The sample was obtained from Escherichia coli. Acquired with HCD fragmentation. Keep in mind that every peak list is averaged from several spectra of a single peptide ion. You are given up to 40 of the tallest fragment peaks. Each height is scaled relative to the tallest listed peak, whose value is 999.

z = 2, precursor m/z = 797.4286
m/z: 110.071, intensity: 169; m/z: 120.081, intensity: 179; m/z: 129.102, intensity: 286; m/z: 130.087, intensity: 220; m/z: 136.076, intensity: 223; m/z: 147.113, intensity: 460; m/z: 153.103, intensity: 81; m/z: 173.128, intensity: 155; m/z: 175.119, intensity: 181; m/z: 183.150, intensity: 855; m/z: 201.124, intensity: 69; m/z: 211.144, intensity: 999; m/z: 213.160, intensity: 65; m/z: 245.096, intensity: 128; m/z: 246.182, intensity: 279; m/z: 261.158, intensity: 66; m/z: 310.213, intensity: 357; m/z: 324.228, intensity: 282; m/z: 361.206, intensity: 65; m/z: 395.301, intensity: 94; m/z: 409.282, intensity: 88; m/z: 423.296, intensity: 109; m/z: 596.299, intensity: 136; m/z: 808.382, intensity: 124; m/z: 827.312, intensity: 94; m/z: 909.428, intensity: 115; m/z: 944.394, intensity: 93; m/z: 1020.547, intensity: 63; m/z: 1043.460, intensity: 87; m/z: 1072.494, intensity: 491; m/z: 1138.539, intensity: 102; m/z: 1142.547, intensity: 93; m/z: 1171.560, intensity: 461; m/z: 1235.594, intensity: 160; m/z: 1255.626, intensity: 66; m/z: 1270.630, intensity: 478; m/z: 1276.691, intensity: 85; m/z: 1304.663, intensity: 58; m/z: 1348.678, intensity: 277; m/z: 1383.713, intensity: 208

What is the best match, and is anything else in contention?
LPIVVYTPDNVDVK with a sodium ion in place of a proton (+21.982 Da) (unlocalised) (99%)

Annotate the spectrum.
  147.113 y(1) +K
  246.182 y(2) +V
  361.206 y(3) +D
  808.382 y(7)
  909.428 y(8) +T
  1072.494 y(9) +Y
  1171.560 y(10) +V
  1270.630 y(11) +V
  1383.713 y(12) +I
  211.144 b(2) +LP
  324.228 b(3) +I
  423.296 b(4) +V
  1020.547 b(9)
  1348.678 b(12) +NVD
  129.102 y(1)-H2O
  130.087 y(1)-NH3
  183.150 a(2)
  395.301 a(4)
  213.160 IV internal
  310.213 PIV internal
  409.282 PIVV internal
  136.076 imm. Y